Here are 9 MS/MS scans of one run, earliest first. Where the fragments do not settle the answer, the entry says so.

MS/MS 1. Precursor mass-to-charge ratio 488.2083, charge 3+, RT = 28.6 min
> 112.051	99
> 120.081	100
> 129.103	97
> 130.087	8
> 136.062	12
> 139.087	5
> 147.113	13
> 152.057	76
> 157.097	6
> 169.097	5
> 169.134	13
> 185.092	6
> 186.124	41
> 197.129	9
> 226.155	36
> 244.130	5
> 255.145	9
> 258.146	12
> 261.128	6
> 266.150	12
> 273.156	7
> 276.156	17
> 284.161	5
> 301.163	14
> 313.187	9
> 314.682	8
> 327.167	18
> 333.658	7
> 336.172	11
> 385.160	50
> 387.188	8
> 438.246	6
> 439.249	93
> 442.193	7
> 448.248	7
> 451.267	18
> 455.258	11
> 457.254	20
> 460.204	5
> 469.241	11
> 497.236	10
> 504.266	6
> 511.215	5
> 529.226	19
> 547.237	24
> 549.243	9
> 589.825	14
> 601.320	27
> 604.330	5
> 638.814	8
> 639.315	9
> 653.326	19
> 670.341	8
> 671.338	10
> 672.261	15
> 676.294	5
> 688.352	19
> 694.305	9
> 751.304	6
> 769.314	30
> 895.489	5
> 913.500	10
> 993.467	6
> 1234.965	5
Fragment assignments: 120.081 = immonium F | 185.092 = y2-H2O | 244.130 = b2 | 313.187 = PSK internal | 336.172 = y7-H3PO4²⁺ | 385.160 = y7²⁺ | 442.193 = b4-H2O | 460.204 = b4 | 529.226 = b5-H2O | 547.237 = b5 | 671.338 = y7-H3PO4 | 672.261 = y6 | 676.294 = b6-H2O | 694.305 = b6 | 751.304 = y7-H2O | 769.314 = y7
First choice: DKESSFPSKSS(ph)PS - uncertain; or DKESSFPSKSSPS(ph) - outside chance; or DKESSFPSKS(ph)SPS - outside chance

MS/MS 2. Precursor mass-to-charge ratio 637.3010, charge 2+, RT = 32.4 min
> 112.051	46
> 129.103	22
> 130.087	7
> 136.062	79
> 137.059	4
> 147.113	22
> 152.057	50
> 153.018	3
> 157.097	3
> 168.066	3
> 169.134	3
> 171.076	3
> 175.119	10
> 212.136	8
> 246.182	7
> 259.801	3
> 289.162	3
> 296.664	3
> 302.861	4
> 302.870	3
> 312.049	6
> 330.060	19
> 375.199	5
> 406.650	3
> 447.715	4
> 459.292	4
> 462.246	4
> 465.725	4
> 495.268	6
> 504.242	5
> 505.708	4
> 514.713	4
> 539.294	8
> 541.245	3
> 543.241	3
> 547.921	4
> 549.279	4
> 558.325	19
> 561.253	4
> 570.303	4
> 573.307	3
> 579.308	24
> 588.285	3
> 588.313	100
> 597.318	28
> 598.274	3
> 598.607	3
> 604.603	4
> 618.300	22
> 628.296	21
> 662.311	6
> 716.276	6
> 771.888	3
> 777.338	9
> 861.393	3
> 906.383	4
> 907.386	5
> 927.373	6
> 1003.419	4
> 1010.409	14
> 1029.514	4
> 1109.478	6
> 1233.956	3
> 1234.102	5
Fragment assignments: 129.103 = y1-H2O | 130.087 = y1-NH3 | 147.113 = y1 | 246.182 = y2 | 462.246 = b4 | 465.725 = b9-H3PO4²⁺ | 505.708 = b9-H2O²⁺ | 514.713 = b9²⁺ | 549.279 = b5 | 558.325 = y5 | 588.313 = p-H3PO4²⁺ | 618.300 = b6-H3PO4 | 628.296 = p-H2O²⁺ | 716.276 = b6 | 927.373 = b8 | 1010.409 = b9-H2O | 1029.514 = b10-H3PO4 | 1109.478 = b10-H2O
First choice: (pyro)-QPPRSS(ph)PNTVK - secure
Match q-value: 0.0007
Order not fixed by the main ion series: Q1-R4, P7-N8

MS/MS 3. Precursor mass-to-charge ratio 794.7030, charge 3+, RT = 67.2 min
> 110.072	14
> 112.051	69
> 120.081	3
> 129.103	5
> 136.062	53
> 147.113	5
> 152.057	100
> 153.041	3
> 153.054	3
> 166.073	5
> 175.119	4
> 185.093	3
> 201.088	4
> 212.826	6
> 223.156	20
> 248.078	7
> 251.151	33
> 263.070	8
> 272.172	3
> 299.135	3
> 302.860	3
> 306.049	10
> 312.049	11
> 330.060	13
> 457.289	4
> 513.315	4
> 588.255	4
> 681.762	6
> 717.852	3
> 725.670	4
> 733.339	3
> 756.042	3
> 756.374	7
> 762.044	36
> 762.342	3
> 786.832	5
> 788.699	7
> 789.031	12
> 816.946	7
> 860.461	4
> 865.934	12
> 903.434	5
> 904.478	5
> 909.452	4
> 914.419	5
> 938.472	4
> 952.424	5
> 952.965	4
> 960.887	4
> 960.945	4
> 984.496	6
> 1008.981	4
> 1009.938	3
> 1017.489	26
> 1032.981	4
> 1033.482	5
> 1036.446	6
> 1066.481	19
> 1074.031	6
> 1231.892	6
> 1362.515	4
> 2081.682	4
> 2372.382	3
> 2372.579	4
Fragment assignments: 110.072 = immonium H | 129.103 = y1-H2O | 147.113 = y1 | 223.156 = a2 | 251.151 = b2 | 457.289 = y4 | 762.044 = p-H3PO4³⁺ | 788.699 = p-H2O³⁺ | 789.031 = p-NH3³⁺ | 903.434 = y18-H3PO4²⁺ | 914.419 = b18-H3PO4²⁺ | 938.472 = y9-H3PO4 | 952.424 = y18²⁺ | 960.945 = y19-H3PO4²⁺ | 1009.938 = y19²⁺ | 1017.489 = y20-H3PO4²⁺ | 1036.446 = y9 | 1066.481 = y20²⁺ | 1074.031 = y21-H3PO4²⁺
First choice: HILDGGSGVIMEHPGEES(ph)PGRK - probable
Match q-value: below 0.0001
Order not fixed by the main ion series: H1-I2, G5-H13, P14-S18, P19-R21

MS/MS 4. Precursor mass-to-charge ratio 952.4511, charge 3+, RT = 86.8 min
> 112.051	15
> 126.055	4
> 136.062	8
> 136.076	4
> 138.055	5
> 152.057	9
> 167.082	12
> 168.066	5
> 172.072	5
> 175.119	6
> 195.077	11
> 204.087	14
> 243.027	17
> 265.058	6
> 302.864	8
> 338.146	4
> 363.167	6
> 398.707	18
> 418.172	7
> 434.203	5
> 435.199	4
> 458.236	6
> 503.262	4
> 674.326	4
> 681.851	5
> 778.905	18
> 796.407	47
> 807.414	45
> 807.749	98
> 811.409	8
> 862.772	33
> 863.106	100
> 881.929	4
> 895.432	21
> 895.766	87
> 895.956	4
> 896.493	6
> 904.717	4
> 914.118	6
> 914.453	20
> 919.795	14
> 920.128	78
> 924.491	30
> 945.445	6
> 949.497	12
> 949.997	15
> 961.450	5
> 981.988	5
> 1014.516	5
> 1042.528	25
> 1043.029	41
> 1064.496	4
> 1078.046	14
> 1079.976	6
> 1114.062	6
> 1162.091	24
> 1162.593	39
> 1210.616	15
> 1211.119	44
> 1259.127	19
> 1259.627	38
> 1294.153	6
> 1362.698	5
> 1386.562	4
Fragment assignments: 172.072 = b2 | 175.119 = y1 | 338.146 = b4-H3PO4 | 398.707 = y10²⁺ | 435.199 = b5-H3PO4 | 674.326 = b8-H3PO4 | 681.851 = y15²⁺ | 778.905 = y17²⁺ | 796.407 = y10 | 895.432 = y28³⁺ | 919.795 = p-H3PO4³⁺ | 949.497 = y20²⁺ | 949.997 = y20²⁺ M+1 | 1042.528 = y22²⁺ | 1043.029 = y22²⁺ M+1 | 1078.046 = y23²⁺ | 1162.091 = y25²⁺ | 1162.593 = y25²⁺ M+1 | 1210.616 = y26²⁺ | 1362.698 = y15
First choice: GNPS(ph)PPAAGEGQRPPPPLC(cam)VPGGGGGAPAR - probable
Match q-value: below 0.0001
Order not fixed by the main ion series: G1-N2, P3-S4, P6-A7, G9-E10, G11-R13, P16-V20, P21-A29

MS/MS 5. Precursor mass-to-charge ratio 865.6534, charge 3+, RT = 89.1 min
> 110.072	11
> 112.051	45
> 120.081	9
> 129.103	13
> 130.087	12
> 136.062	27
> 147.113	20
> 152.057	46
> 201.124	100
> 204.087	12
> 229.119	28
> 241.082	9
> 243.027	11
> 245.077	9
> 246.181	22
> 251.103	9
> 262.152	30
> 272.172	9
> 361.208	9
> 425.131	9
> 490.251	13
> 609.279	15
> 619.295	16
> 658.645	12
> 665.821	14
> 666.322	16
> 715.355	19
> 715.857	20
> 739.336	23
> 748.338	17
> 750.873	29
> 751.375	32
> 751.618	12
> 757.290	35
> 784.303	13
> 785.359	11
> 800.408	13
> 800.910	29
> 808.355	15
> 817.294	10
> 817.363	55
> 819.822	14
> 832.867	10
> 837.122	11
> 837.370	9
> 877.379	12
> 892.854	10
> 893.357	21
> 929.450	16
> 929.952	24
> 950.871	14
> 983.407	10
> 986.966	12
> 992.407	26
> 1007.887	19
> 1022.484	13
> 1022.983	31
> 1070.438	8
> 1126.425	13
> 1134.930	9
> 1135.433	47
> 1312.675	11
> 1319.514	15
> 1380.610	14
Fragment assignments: 110.072 = immonium H | 120.081 = immonium F | 201.124 = a2 | 229.119 = b2 | 262.152 = y2 | 892.854 = y15²⁺ | 983.407 = y8 | 1070.438 = y9 | 1134.930 = y20-H3PO4²⁺ | 1319.514 = y11-NH3
First choice: DIGS(ph)ENDFADDEHSTFEDNDSR - uncertain

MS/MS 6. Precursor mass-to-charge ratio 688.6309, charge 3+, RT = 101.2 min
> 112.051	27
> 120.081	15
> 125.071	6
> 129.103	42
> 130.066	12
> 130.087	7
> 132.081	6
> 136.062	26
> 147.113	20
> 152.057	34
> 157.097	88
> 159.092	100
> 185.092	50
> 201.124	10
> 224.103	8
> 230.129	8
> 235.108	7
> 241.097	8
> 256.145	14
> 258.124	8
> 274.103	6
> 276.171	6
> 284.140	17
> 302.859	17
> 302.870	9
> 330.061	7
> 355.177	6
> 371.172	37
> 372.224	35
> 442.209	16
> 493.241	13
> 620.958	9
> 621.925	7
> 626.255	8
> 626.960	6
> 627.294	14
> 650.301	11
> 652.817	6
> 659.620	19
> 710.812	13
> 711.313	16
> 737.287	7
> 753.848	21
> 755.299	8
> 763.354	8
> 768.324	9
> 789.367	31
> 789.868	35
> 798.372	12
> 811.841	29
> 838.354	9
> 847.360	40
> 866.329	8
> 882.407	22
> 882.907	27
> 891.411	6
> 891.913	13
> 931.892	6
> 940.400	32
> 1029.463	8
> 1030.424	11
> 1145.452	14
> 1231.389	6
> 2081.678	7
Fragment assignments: 120.081 = immonium F | 129.103 = y1-H2O | 130.087 = y1-NH3 | 147.113 = y1 | 157.097 = a2 | 159.092 = immonium W | 185.092 = b2 | 230.129 = WA-CO internal | 256.145 = PW-CO internal | 258.124 = WA internal | 274.103 = ASD internal | 276.171 = FK internal | 284.140 = PW internal | 355.177 = PWA internal | 371.172 = b3 | 372.224 = y3 | 442.209 = b4 | 626.255 = y5 | 659.620 = y16³⁺ | 710.812 = y11²⁺ | 711.313 = y11²⁺ M+1 | 737.287 = y6-H2O | 755.299 = y6 | 768.324 = y12²⁺ | 798.372 = y14-H3PO4²⁺ | 811.841 = y13²⁺ | 838.354 = y14-H2O²⁺ | 847.360 = y14²⁺ | 866.329 = y7-NH3 | 891.411 = y15-H3PO4²⁺ | 891.913 = y15-H3PO4²⁺ M+1 | 931.892 = y15-NH3²⁺ | 940.400 = y15²⁺ | 1030.424 = y8 | 1145.452 = y9
First choice: SPWASDFKDFQESS(ph)PQK - probable; or SPWASDFKDFQES(ph)SPQK - outside chance
Order not fixed by the main ion series: F7-K8, F10-Q11, S13-S14, P15-Q16

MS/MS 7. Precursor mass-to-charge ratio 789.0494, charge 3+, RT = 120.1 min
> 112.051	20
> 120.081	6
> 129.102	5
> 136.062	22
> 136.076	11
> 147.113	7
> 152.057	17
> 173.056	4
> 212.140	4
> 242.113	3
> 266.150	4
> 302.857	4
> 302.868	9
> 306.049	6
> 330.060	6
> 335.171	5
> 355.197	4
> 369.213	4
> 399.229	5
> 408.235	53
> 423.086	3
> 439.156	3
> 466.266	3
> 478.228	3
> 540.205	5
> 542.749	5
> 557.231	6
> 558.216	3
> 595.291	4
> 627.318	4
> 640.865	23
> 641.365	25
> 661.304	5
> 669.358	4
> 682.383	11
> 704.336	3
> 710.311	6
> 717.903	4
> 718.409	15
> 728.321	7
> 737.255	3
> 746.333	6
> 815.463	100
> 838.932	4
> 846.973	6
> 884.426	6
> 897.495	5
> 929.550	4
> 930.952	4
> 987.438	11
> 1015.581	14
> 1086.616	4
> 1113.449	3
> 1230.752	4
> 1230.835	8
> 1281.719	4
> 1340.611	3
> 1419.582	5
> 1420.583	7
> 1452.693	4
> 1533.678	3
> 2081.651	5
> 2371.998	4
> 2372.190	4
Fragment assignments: 129.102 = y1-H2O | 147.113 = y1 | 173.056 = b2 | 242.113 = PGS internal | 266.150 = PPA internal | 355.197 = SLPG internal | 369.213 = PASL internal | 399.229 = y8-H2O²⁺ | 408.235 = y8²⁺ | 466.266 = PPASL internal | 558.216 = b7-H2O | 640.865 = y13²⁺ | 641.365 = y13²⁺ M+1 | 682.383 = y14-H3PO4²⁺ | 717.903 = y15-H3PO4²⁺ | 718.409 = y7 | 728.321 = b9-H2O | 746.333 = b9 | 815.463 = y8 | 987.438 = b12-H3PO4 | 1015.581 = y10 | 1086.616 = y11 | 1419.582 = b16-H2O | 1420.583 = b16-H2O M+1 | 1452.693 = b17-H3PO4
First choice: GDGGSTTGLSAT(ph)PPASLPGSLTNVK - probable
Order not fixed by the main ion series: G1-D2, G3-L9, S10-T12, S16-L17, G19-V24

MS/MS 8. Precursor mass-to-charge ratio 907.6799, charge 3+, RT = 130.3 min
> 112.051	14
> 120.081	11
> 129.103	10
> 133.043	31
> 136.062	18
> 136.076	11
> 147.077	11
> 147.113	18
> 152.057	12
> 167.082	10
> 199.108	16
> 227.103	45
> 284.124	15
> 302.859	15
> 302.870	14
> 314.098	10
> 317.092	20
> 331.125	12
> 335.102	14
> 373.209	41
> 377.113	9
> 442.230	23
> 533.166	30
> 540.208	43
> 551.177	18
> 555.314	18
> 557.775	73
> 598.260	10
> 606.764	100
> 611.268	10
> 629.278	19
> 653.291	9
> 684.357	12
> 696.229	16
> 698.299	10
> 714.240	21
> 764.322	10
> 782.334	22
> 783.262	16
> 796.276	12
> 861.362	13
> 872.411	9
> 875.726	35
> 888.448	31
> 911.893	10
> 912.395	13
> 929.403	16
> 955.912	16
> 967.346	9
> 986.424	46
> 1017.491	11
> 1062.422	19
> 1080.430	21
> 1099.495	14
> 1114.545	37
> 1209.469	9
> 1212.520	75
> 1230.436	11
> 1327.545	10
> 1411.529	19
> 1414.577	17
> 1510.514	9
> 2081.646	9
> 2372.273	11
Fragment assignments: 120.081 = immonium F | 129.103 = y1-H2O | 133.043 = immonium C(cam) | 136.076 = immonium Y | 147.077 = a2 | 147.113 = y1 | 199.108 = PE-CO internal | 227.103 = PE internal | 284.124 = PEG internal | 317.092 = b3-H2O | 335.102 = b3 | 373.209 = y3 | 377.113 = C(cam)SE internal | 442.230 = y4-H3PO4 | 533.166 = b5-H2O | 540.208 = y4 | 551.177 = b5 | 555.314 = y5-H3PO4 | 557.775 = y10-H3PO4²⁺ | 606.764 = y10²⁺ | 653.291 = y5 | 684.357 = y6-H3PO4 | 696.229 = b6-H2O | 714.240 = b6 | 764.322 = y6-H2O | 782.334 = y6 | 783.262 = b7-H2O | 888.448 = y8-H3PO4 | 911.893 = y16-H3PO4²⁺ | 912.395 = y16-H3PO4²⁺ M+1 | 929.403 = y7 | 967.346 = b9-H3PO4 | 986.424 = y8 | 1017.491 = y9-H3PO4 | 1080.430 = b10-H3PO4 | 1114.545 = y10-H3PO4 | 1209.469 = b11-H3PO4 | 1212.520 = y10 | 1327.545 = y11 | 1411.529 = b13-H3PO4 | 1414.577 = y12
First choice: SSC(cam)SEYSPS(ph)IESDPEGFEIS(ph)PEK - uncertain; or SSC(cam)SEYS(ph)PSIESDPEGFEIS(ph)PEK - outside chance; or SSC(cam)SEYSPSIES(ph)DPEGFEIS(ph)PEK - outside chance

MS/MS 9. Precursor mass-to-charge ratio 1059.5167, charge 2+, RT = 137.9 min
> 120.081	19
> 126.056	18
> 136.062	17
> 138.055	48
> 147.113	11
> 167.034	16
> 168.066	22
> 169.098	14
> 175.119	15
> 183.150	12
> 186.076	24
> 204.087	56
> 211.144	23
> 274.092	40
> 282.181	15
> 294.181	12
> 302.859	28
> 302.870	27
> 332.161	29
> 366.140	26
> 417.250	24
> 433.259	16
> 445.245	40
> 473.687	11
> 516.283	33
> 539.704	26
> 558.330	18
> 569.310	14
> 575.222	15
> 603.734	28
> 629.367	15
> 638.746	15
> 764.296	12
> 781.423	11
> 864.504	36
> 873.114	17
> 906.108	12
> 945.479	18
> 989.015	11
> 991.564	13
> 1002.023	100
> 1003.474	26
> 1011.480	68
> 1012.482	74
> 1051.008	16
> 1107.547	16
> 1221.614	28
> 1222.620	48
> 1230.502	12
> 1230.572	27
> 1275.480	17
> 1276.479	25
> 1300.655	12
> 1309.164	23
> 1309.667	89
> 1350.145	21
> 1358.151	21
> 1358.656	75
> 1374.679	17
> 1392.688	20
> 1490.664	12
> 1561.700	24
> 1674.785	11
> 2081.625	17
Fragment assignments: 120.081 = immonium F | 147.113 = y1 | 183.150 = a2 | 211.144 = b2 | 282.181 = b3 | 294.181 = y2 | 417.250 = a4 | 445.245 = b4 | 558.330 = b5 | 569.310 = y4 | 629.367 = b6 | 1011.480 = y8 | 1012.482 = y8 M+1 | 1051.008 = p-NH3²⁺ | 1107.547 = b10 | 1221.614 = y10
First choice: LPAYLATS(ph)PIPTEDQFFK - favoured; or LPAYLAT(ph)SPIPTEDQFFK - outside chance

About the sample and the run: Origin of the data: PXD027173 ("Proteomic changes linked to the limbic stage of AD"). Source species: Homo sapiens. The sample: material: brain tissue, entorhinal cortex; clinical group: Alzheimer's disease (Braak stage III-IV); extract: Fe(III)-IMAC phosphopeptide enrichment. For digestion, trypsin was used. Setup: Q Exactive HF, HCD.